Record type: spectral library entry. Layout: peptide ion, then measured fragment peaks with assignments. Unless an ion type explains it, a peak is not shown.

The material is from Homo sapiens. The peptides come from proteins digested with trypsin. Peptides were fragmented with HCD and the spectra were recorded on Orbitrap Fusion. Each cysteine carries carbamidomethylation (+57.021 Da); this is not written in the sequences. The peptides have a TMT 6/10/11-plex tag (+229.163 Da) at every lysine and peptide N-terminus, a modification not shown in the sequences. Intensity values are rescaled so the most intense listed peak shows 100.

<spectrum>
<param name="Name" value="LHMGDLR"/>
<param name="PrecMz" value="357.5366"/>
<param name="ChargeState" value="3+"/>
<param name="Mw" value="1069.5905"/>
<m_z>104.053 110.071 112.087 158.092 175.119 230.170 240.660 271.176 288.203 304.096 315.259 343.254 403.229 443.224 452.318 460.251 480.313 591.292</m_z>
<ab>30 86 7 15 45 71 9 12 100 8 43 85 4 3 14 20 32 16</ab>
<assignment>"immonium M" "immonium H" "immonium R-NH3" "y1-NH3" "y1" "intact tag" "b2++" "y2-NH3" "y2" "internal MGD" "a1" "b1" "y3" "y4-NH3" "a2" "y4" "b2" "y5"</assignment>
</spectrum>
Assignment confidence: 0.99